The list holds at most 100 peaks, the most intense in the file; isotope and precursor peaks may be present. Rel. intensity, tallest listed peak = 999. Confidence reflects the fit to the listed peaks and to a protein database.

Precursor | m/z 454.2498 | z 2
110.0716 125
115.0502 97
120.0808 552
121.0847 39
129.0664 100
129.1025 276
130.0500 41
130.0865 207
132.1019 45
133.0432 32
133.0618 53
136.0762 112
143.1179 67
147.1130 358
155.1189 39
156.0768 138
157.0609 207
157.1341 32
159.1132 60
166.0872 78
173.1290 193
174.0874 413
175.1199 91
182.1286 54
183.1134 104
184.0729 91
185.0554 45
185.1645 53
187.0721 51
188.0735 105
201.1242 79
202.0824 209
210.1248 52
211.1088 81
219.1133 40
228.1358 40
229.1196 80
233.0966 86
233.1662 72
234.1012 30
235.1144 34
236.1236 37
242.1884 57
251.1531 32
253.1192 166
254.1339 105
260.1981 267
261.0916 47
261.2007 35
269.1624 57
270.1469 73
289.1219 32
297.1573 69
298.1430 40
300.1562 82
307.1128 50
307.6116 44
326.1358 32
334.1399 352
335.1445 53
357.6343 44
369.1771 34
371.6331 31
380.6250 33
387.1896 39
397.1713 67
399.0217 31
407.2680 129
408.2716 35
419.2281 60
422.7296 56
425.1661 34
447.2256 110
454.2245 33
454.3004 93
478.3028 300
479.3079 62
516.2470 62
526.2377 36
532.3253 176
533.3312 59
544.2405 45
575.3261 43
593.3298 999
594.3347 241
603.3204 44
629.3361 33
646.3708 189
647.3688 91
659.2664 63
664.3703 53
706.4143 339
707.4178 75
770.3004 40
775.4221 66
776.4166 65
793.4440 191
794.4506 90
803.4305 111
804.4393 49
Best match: NSIDAFIK 99%
Modified residues: none
Mass error: +4.4 ppm
Cleavages seen: 7 of 7
From protein: Amine oxidase (aoc2, A0A8M1N4I9)
Residues: 262-269
Protein's organism: Danio rerio
Observed mass: 906.485 Da
Order taken from the database: none
Peak labels: 147.1130 [y1], 260.1981 [y2], 407.2680 [y3], 478.3028 [y4], 593.3298 [y5], 706.4143 [y6], 793.4440 [y7], 202.0824 [b2], 129.1025 [y1-H2O], 130.0865 [y1-NH3], 242.1884 [y2-H2O], 184.0729 [b2-H2O], 185.0554 [b2-NH3], 297.1573 [b3-H2O], 298.1430 [b3-NH3], 174.0874 [a2], 173.1290 [internal SI-CO], 183.1134 [internal SI-H2O], 187.0721 [internal DA], 201.1242 [internal SI], 219.1133 [internal AF], 229.1196 [internal ID], 300.1562 [internal IDA], 334.1399 [internal DAF], 387.1896 [internal SIDA], 447.2256 [internal IDAF], 120.0808 [imm F], 121.0847 [imm F iso1], 261.2007 [y2 iso1], 335.1445 [internal DAF iso1], 408.2716 [y3 iso1], 479.3079 [y4 iso1], 594.3347 [y5 iso1], 707.4178 [y6 iso1], 794.4506 [y7 iso1]

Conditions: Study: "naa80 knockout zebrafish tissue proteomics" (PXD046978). This one is from Danio rerio. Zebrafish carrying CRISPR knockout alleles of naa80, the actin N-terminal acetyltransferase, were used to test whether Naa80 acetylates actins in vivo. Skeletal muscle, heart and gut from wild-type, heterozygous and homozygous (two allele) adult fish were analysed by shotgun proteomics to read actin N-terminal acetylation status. Sample conditions: material: gut; genotype: wild type. Proteolysis: trypsin. MS instrument: Orbitrap Exploris 480 | fragmentation: HCD.